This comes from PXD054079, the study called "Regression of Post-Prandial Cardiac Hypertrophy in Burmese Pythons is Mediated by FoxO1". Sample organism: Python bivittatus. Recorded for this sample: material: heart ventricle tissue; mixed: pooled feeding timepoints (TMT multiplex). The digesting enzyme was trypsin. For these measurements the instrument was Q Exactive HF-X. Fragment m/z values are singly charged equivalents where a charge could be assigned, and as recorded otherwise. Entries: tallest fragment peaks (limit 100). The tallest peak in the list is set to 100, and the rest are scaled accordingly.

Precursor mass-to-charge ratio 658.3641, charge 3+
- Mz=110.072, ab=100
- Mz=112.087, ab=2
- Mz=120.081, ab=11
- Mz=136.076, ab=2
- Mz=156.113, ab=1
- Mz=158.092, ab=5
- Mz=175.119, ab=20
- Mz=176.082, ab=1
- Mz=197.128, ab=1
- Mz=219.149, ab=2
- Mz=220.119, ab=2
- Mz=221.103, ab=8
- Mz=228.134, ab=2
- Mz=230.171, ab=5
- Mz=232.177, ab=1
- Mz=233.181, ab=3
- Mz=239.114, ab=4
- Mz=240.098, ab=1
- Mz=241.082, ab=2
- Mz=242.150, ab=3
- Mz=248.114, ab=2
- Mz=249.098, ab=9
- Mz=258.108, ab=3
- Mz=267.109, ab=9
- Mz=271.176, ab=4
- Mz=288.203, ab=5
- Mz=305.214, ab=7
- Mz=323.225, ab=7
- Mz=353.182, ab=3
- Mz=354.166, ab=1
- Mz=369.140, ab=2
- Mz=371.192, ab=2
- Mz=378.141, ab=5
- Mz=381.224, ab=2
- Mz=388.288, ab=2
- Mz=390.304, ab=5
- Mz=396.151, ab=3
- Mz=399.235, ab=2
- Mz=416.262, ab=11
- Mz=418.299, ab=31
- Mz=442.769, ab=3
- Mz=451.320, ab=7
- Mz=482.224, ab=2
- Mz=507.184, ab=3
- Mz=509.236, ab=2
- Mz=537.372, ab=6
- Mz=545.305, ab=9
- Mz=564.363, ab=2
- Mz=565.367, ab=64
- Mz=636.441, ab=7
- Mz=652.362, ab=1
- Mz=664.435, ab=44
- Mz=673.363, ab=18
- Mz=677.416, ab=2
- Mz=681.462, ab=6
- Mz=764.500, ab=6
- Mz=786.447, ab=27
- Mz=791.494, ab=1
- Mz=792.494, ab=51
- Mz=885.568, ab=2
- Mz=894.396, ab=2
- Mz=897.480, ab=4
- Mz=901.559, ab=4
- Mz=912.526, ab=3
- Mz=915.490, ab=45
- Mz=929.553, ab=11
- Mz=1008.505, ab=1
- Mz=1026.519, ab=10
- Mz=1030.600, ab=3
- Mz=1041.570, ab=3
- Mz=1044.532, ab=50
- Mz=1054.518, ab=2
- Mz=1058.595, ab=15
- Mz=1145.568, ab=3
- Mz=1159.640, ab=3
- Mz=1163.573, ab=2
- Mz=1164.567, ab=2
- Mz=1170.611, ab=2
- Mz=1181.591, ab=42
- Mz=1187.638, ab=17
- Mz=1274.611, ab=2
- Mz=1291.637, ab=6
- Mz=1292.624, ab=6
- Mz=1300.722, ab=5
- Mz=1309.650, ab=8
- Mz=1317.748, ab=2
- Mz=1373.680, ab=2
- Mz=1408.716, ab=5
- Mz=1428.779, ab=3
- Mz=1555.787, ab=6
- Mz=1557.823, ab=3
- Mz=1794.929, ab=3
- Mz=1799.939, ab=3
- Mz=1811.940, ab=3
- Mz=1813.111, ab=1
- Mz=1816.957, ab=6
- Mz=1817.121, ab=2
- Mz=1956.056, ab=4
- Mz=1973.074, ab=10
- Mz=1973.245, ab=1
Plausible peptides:
  [+304.2071]-LFVQHEELQEQLR	0.99
Calculated mass: 1972.0703 Da | Error: +0.1 ppm | Intensity explained: 87% | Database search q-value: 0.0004 | Protein match: SUN domain-containing protein 2 (SUN2, A0A9F2RAG6) | Position in protein: 24-36 | Taxon: Python bivittatus | Precursor neutral mass: 1972.070 Da | Order not fixed by the main ion series: none
What each peak is: {"y1": 175.119, "y2": 288.203, "y3": 416.262, "y4": 545.305, "y5": 673.363, "y6": 786.447, "y7": 915.490, "y8": 1044.532, "y9": 1181.591, "y10": 1309.650, "y11": 1408.716, "y12": 1555.787, "b1": 418.299, "b2": 565.367, "b3": 664.435, "b4": 792.494, "b5": 929.553, "b6": 1058.595, "b7": 1187.638, "b8": 1300.722, "b9": 1428.779, "b10": 1557.823, "y1-NH3": 158.092, "y2-NH3": 271.176, "y3-NH3": 399.235, "y7-H2O": 897.480, "y8-H2O": 1026.519, "y9-H2O": 1163.573, "y9-NH3": 1164.567, "y10-H2O": 1291.637, "y10-NH3": 1292.624, "b5-NH3": 912.526, "b6-NH3": 1041.570, "b7-NH3": 1170.611, "a1": 390.304, "a2": 537.372, "a3": 636.441, "a4": 764.500, "a5": 901.559, "a6": 1030.600, "a7": 1159.640, "prec-H2O+++": 652.362, "prec": 1973.074, "VQ internal": 228.134, "HE-CO internal": 239.114, "QE-H2O internal": 240.098, "LQ internal": 242.150, "HE-H2O internal": 249.098, "QE internal": 258.108, "HE internal": 267.109, "ELQ-H2O internal": 353.182, "ELQ internal": 371.192, "HEE-H2O internal": 378.141, "HEE internal": 396.151, "HEEL internal": 509.236, "imm H": 110.072, "imm R-NH3": 112.087, "imm F": 120.081, "tag ion": 305.214}